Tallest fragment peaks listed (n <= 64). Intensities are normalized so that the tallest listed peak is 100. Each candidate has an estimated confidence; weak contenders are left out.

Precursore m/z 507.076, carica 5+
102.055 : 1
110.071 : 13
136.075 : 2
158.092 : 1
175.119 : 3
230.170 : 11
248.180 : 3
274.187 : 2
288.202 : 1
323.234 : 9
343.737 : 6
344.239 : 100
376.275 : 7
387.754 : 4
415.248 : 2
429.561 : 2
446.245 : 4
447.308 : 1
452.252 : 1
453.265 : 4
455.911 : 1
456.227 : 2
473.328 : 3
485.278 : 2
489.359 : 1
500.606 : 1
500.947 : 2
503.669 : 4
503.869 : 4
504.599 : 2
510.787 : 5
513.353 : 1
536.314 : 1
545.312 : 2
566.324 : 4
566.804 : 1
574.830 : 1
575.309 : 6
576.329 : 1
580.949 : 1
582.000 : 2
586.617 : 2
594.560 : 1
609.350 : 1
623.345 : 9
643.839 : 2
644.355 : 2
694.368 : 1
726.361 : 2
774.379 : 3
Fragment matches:
102.055: immonium E
110.071: immonium H
230.170: intact tag
323.234: y3++
376.275: y1+
387.754: y4++
429.561: y8+++
446.245: b2+
503.669: prec-NH3^5
503.869: prec-NH3^5 13C
504.599: b9+++
510.787: y6++
545.312: b3+
566.324: b6++
575.309: y7++
586.617: b11+++
623.345: b7++
643.839: y8++
774.379: b5+
Peptide call: [TMT6plex]-SEVNDK[TMT6plex]NHEMDEIRK[TMT6plex], 0.99
Molecular formula: C98[13C]12H182N27[15N]3O35S
Calculated monoisotopic mass: 2530.3418 Da
Backbone bonds with an ion: 10 of 14
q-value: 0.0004
Organism: Gallus gallus
Measured neutral mass: 2530.344 Da
Stretches of unproven order: S1-E2, N4-D5, M10-D11, I13-R14

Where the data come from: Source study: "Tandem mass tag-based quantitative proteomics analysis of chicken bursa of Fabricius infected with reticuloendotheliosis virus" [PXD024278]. Sample: Gallus gallus. Proteins were cut into peptides with trypsin. Fragment spectra were generated by HCD and measured on Q Exactive Plus.